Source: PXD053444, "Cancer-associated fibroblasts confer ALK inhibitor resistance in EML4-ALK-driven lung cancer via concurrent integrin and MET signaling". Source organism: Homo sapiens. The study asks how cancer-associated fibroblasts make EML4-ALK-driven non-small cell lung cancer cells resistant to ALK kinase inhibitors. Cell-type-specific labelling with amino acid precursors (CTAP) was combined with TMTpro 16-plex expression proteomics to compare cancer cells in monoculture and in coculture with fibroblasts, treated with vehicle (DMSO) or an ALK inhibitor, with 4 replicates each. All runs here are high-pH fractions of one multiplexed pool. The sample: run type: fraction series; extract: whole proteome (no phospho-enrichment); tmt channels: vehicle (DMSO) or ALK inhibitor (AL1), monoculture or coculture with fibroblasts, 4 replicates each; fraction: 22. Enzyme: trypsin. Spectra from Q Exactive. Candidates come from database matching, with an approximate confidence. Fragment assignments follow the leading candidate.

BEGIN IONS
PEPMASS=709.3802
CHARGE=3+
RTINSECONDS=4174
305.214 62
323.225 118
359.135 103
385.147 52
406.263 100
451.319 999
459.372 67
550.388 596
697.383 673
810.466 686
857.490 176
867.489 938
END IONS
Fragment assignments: y1 +K(tmtpro) 451.319, y2 +V 550.388, y4 +FC(cam) 857.490, b1 +(tmtpro)-T 406.263, b3 +YQ 697.383, b4 +I 810.466, b5 +G 867.489, GWD internal 359.135, whole tag 305.214
What it could be:
1. (tmtpro)-TYQIGWDTFC(cam)VK(tmtpro) (prob. 0.99)
Mods: a TMTpro tag on the N-terminus, carbamidomethylation on C10 and a TMTpro tag on K12
Chemical formula: C86[13C]14H150N18[15N]4O26S
Precursor mass error: +1.1 ppm
Bond coverage: 7 of 11
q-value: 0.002
Protein match: Collagen alpha-1(XII) chain (COL12A1, Q99715)
Position in protein: 2212-2223
Organism: Homo sapiens
Observed mass: 2125.119 Da
Residues whose order the peaks leave open: Y2-Q3, W6-T8, F9-C10